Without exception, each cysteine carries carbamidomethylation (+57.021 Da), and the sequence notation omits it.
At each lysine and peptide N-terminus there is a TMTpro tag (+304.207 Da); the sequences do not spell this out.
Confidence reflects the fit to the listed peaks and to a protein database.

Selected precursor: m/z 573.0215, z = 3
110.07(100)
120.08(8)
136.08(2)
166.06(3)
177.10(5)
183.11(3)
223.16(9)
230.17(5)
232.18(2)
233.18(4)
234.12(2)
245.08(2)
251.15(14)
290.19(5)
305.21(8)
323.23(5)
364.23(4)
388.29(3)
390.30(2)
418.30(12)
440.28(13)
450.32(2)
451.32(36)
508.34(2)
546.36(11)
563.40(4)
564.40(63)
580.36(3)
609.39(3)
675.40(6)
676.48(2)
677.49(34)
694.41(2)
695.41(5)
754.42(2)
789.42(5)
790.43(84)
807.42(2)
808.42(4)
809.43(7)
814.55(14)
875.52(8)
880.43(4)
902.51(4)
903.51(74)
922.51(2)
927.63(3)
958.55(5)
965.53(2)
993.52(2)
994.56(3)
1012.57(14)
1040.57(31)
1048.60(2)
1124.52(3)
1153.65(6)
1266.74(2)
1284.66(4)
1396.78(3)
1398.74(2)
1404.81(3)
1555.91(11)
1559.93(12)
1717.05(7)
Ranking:
1) LQEDLHILK (prob. 99%)
Matched intensity: 77%; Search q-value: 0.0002; Measured neutral mass: 1716.043 Da; Stretches of unproven order: none
Peak identities:
- y1, 451.32
- y2, 564.40
- y3, 677.49
- y4, 814.55
- y5, 927.63
- b1, 418.30
- b2, 546.36
- b3, 675.40
- b4, 790.43
- b5, 903.51
- b6, 1040.57
- b7, 1153.65
- b8, 1266.74
- a1, 390.30
- a5, 875.52
- a6, 1012.57
- prec, 1717.05
- internal-LH-CO, 223.16
- internal-ED, 245.08
- internal-LH, 251.15
- internal-LHI, 364.23
- H immonium, 110.07
- whole tag, 305.21

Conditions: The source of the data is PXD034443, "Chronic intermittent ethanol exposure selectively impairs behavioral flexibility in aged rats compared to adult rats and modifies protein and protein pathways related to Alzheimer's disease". Species sampled: Rattus norvegicus. Digestion was done with trypsin. Recorded on Q Exactive HF.